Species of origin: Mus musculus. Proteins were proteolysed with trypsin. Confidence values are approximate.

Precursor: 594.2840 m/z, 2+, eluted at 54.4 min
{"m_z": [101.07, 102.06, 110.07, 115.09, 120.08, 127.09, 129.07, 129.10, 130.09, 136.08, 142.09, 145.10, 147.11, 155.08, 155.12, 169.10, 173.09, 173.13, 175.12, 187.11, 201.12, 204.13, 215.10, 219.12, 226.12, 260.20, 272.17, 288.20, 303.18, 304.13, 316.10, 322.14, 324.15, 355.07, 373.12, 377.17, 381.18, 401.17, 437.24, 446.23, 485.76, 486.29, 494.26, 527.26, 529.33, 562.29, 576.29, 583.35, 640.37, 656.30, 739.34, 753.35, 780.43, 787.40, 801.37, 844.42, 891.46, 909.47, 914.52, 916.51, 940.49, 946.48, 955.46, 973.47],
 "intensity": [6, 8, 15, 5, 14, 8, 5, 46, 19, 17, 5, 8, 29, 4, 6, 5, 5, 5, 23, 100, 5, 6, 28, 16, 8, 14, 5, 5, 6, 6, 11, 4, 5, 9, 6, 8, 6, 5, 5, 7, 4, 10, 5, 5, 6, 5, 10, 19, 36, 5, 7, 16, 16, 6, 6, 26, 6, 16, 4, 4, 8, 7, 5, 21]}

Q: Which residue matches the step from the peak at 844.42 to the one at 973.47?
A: Between the peaks lies a gap of 129.05, matching glutamate (E), for which the residue mass is 129.04.

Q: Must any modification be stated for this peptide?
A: Yes, the peptide carries oxidation on M5.

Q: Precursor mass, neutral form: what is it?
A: 1186.553 Da; that is (m/z − 1.00728) times 2.

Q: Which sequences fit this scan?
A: DVEGM[+15.9949]GPPEIK (confidence 99%)

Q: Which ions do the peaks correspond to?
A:
- Imm-E, 102.06
- GP-CO internal, 127.09
- y1-H2O, 129.10
- y1-NH3, 130.09
- y1, 147.11
- GP internal, 155.08
- a2, 187.11
- b2, 215.10
- y2, 260.20
- PPE internal, 324.15
- GPPE internal, 381.18
- PPEI internal, 437.24
- y4, 486.29
- y5, 583.35
- y6, 640.37
- y8-CH4SO, 780.43
- y7, 787.40
- y8, 844.42
- y9-CH4SO, 909.47
- y9-H2O, 955.46
- y9, 973.47

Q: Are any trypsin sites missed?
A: There are none.

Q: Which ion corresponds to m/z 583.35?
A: The identity of the m/z 583.35 peak is y5: the last 5 residues (PPEIK), charge 1+.

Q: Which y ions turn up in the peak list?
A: y1, y2, y4, y5, y6, y7, y8 and y9.